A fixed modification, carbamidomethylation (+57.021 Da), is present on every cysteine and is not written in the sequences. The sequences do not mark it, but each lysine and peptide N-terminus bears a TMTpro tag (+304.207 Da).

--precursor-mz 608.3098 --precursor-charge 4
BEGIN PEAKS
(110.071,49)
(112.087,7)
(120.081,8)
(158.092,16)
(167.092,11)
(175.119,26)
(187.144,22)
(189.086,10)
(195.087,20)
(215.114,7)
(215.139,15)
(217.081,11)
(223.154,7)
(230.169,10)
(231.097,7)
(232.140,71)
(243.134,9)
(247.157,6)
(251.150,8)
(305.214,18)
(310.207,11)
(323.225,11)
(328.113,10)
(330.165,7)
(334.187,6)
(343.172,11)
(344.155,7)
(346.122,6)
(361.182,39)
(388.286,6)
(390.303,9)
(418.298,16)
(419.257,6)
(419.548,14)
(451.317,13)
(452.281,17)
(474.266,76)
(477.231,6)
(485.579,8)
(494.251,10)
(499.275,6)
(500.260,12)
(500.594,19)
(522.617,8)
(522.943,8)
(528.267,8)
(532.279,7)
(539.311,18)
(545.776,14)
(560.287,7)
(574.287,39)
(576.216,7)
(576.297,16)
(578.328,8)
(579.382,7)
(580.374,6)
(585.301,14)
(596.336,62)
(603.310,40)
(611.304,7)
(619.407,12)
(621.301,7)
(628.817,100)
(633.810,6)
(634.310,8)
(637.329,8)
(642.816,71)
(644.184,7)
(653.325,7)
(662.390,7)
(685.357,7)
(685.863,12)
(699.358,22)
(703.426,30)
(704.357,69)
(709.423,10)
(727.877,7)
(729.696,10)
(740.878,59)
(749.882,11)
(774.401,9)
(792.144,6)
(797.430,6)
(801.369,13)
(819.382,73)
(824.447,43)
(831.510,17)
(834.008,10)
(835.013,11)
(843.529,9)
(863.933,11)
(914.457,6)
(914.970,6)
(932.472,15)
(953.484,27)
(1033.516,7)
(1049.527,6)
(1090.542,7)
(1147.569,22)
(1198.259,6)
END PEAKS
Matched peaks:
| m/z | ion |
|---|---|
| 175.119 | y_1 +R |
| 232.140 | y_2 +G |
| 361.182 | y_3 +E |
| 474.266 | y_4 +L |
| 603.310 | y_5 +E |
| 704.357 | y_6 +T |
| 819.382 | y_7 +D |
| 932.472 | y_8 +I |
| 1033.516 | y_9 +T |
| 452.281 | b_1 +F |
| 539.311 | b_2 +S |
| 596.336 | b_3 +G |
| 709.423 | b_4 +I |
| 824.447 | b_5 +D |
| 953.484 | b_6 +E |
| 1090.542 | b_7 +H |
| 545.776 | b_7++ |
| 1147.569 | b_8 +G |
| 574.287 | b_8++ |
| 642.816 | b_9++ +H |
| 699.358 | b_10++ +L |
| 749.882 | b_11++ +T |
| 500.260 | b_11+++ |
| 863.933 | b_13++ +ID |
| 576.297 | b_13+++ |
| 914.457 | b_14++ +T |
| 158.092 | y_1-NH3 |
| 215.114 | y_2-NH3 |
| 343.172 | y_3-H2O |
| 344.155 | y_3-NH3 |
| 585.301 | y_5-H2O |
| 801.369 | y_7-H2O |
| 578.328 | b_3-H2O |
| 633.810 | b_9-H2O++ |
| 740.878 | b_11-H2O++ |
| 797.430 | b_12-H2O++ |
| 167.092 | int. HG-CO |
| 187.144 | int. LT-CO |
| 189.086 | int. DT-CO |
| 195.087 | int. HG |
| 215.139 | int. LT |
| 217.081 | int. DT |
| 223.154 | int. HL-CO |
| 231.097 | int. TE |
| 243.134 | int. EL |
| 251.150 | int. HL |
| 328.113 | int. DTE-H2O |
| 330.165 | int. TID |
| 346.122 | int. DTE |
| 110.071 | immonium H |
| 112.087 | immonium R-NH3 |
| 120.081 | immonium F |
| 305.214 | cleaved tag |
| 500.594 | b_11+++ isotope |
| 634.310 | b_9-H2O++ isotope |
Rank 1: FSGIDEHGHLTIDTELEGR - 0.99
Monoisotopic mass: 2429.2148 Da; Precursor mass error: -1.9 ppm; Explained intensity: 71%; Source protein: Nidogen-1 (NID1, P14543); Residues: 537-555; Neutral mass: 2429.210 Da

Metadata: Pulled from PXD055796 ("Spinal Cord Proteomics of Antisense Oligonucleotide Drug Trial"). Sample source (organism): Homo sapiens. Sample conditions: run type: fraction series; material: spinal cord tissue; extract: high-pH reversed-phase peptide fraction; fraction: 56. Digestion of the proteins employed trypsin. Run on Orbitrap Astral, fragmented with HCD.